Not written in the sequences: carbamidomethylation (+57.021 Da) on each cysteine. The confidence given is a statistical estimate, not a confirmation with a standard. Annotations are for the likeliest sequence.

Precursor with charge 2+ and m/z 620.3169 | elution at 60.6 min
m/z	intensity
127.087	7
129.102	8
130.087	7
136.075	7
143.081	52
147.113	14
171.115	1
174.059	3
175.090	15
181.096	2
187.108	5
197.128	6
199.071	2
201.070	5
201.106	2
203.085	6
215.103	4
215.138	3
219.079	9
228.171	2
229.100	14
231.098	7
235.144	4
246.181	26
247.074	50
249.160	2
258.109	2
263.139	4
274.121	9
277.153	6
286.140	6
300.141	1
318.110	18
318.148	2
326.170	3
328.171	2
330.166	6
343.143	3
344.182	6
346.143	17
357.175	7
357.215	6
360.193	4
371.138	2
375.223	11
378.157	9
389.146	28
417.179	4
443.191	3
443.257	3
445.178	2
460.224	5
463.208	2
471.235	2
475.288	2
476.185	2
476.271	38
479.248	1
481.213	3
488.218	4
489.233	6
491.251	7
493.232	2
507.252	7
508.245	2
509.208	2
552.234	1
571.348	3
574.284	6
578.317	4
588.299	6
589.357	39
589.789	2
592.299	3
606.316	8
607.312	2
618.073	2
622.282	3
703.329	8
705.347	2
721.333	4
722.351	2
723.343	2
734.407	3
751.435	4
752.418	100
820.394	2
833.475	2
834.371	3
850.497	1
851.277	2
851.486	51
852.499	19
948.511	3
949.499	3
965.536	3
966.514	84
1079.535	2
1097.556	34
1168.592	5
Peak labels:
| m/z | ion |
|---|---|
| 147.113 | y1 |
| 246.181 | y2 |
| 375.223 | y3 |
| 476.271 | y4 |
| 589.357 | y5 |
| 752.418 | y6 |
| 851.486 | y7 |
| 966.514 | y8 |
| 1097.556 | y9 |
| 1168.592 | y10 |
| 143.081 | b2 |
| 274.121 | b3 |
| 389.146 | b4 |
| 488.218 | b5 |
| 129.102 | y1-H2O |
| 130.087 | y1-NH3 |
| 228.171 | y2-H2O |
| 357.215 | y3-H2O |
| 571.348 | y5-H2O |
| 734.407 | y6-H2O |
| 833.475 | y7-H2O |
| 948.511 | y8-H2O |
| 1079.535 | y9-H2O |
| 371.138 | b4-H2O |
| 460.224 | a5 |
| 175.090 | internal-AM-CO |
| 187.108 | internal-DV-CO |
| 197.128 | internal-LT-H2O |
| 203.085 | internal-AM |
| 215.103 | internal-DV |
| 215.138 | internal-LT |
| 219.079 | internal-MD-CO |
| 231.098 | internal-TQ(deam) |
| 235.144 | internal-VY-CO |
| 247.074 | internal-MD |
| 249.160 | internal-YL-CO |
| 263.139 | internal-VY |
| 277.153 | internal-YL |
| 318.110 | internal-AMD |
| 326.170 | internal-LTQ(deam)-H2O |
| 330.166 | internal-TQ(deam)V |
| 344.182 | internal-LTQ(deam) |
| 346.143 | internal-MDV |
| 417.179 | internal-AMDV |
| 491.251 | internal-DVYL |
| 509.208 | internal-MDVY |
| 136.075 | imm(Y) |
Candidate sequences:
#1 AAMDVYLTQ(deam)VK (0.99)
Mods: deamidation on Q9
Formula: C55H90N12O18S
Precursor error: -2.0 ppm
Matched intensity: 79%
Cleavages seen: 10 of 10
From protein: Apolipoprotein A-I (LOC127362115, A0A8P4GDQ8)
Taxon: Dicentrarchus labrax

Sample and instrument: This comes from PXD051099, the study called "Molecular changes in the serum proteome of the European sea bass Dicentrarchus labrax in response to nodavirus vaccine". The biological material was derived from Dicentrarchus labrax. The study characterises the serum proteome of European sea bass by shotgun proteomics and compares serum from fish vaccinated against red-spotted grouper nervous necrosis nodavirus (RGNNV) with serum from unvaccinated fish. The sample: material: blood serum. Enzyme: trypsin. The experiment used Orbitrap Exploris 480 as its mass spectrometer.